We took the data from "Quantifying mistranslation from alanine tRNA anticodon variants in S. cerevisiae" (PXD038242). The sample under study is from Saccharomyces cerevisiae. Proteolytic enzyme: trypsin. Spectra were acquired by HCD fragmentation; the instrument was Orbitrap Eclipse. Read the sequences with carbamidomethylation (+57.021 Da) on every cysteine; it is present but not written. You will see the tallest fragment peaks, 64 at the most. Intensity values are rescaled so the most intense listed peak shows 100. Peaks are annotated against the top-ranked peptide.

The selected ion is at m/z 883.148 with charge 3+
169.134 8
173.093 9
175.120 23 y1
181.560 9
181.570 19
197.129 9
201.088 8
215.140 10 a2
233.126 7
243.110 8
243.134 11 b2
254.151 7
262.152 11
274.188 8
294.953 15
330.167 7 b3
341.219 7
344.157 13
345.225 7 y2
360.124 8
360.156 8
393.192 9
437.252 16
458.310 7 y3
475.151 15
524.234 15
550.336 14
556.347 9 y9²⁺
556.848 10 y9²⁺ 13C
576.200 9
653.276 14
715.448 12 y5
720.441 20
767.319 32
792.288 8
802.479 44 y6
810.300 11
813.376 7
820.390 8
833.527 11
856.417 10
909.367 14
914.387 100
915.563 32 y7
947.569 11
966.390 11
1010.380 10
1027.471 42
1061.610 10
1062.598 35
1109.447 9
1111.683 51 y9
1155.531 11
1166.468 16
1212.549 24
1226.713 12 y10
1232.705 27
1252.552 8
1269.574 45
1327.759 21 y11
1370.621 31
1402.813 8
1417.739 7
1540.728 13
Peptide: LESYVASIEQTVTDPVLSSK(ac)LK(ac)R
Chance of being right: 90%
Formula: C117H195N29O40
Monoisotopic mass: 2646.4116 Da
Explained intensity: 25%
Cleavages seen: 11 of 22
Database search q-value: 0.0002
Precursor neutral mass: 2646.422 Da